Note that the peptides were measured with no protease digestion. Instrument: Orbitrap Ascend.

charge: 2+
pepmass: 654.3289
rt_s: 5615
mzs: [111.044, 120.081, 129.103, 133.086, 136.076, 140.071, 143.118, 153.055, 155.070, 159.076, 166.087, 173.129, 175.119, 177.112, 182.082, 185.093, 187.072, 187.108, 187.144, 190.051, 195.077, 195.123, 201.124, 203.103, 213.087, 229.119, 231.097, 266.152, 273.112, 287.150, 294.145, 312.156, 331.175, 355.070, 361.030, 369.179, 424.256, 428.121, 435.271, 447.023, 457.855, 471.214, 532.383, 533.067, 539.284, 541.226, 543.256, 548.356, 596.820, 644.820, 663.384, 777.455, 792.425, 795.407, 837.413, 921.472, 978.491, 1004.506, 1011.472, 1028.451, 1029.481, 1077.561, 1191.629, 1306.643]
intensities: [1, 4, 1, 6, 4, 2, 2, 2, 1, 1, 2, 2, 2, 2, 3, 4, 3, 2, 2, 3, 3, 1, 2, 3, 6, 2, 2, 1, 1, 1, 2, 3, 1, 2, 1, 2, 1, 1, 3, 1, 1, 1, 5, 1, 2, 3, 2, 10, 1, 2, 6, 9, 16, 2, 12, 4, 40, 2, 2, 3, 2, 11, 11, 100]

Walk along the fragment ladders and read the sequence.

Neutral mass 1306.643 Da (precursor m/z 654.3289, 2+).

Reading the y ions from the C-terminus, with water plus a proton (19.018) as the start:
y1 166.087: +147.069 = F
y3 435.271: +269.184 = perhaps L/I + R (order unknown)
y4 548.356: +113.085 = L/I
y5 663.384: +115.028 = D
y6 792.425: +129.041 = E
y7 921.472: +129.047 = E
y8 978.491: +57.019 = G
y9 1077.561: +99.070 = V
From the end of the y ladder to the whole peptide (MH+): 230.09 = perhaps E + T, or M + V (order unknown)

From a start of one proton (1.007), the b ions read from the N-terminal end:
b2 231.097: +230.090 = perhaps E + T, or M + V (order unknown)
b 1029.481: +798.384 = a gap that this step does not resolve
How far from the last b ion to MH+ minus water? 260.16 = perhaps F + L/I (order unknown)

Across the two ladders, b 1029.481 to the complement of y 435.271: 156.09 = R
Across the two ladders, b 1029.481 to the complement of y 166.087: 113.09 = L/I

What the steps support is [gap 230.090]VGEEDLRLF; they leave the rest open. Mass does not tell L from I, so L stands for either.

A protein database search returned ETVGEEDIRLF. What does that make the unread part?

230.090: ET, 230.090 by calculation
Calculated mass 1306.640 Da; observed 1306.643 Da.

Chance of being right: 99%
Peak identities:
ion	m/z
y1	166.087
y3	435.271
y4	548.356
y5	663.384
y6	792.425
y7	921.472
y8	978.491
y9	1077.561
y9++	539.284
b2	231.097
b9	1029.481
b2-H2O	213.087
b3-H2O	312.156
b4-H2O	369.179
b9-H2O	1011.472
a2	203.103
imm F	120.081